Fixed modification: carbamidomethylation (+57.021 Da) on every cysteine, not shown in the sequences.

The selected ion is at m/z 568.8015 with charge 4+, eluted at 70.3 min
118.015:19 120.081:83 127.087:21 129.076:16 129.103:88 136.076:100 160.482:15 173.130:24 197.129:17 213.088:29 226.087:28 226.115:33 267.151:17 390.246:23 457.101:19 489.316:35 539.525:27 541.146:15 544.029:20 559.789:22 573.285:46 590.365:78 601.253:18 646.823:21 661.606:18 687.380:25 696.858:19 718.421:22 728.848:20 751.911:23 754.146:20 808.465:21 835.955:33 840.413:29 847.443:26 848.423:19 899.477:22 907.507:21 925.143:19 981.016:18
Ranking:
#1 VPDYQSLERGVFYQTVSRK | fairly high
Modified residues: none; Elemental formula: C102H158N28O31; Calculated monoisotopic mass: 2271.1648 Da; Precursor mass error: +5.3 ppm; Explained intensity: 47%; Cleavages seen: 9 of 18; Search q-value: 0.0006; Organism: Pogona vitticeps; Measured neutral mass: 2271.177 Da; Residues whose order the peaks leave open: Q5-G10, V11-Y13, S17-K19
Ions assigned: y3 (390.246) | y4 (489.316) | y5 (590.365) | y6 (718.421) | y15²⁺ (899.477) | y16²⁺ (981.016) | y18⁴⁺ (544.029) | b2 (197.129) | b10²⁺ (573.285) | y1-H2O (129.103) | Imm-F (120.081) | Imm-Y (136.076)

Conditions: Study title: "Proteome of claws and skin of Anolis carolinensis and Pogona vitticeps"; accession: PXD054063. Species in the dataset: Anolis carolinensis and Pogona vitticeps. Conditions of this sample: material: back skin. The digestion used trypsin. Fragmentation: HCD; instrument: Orbitrap Exploris 480.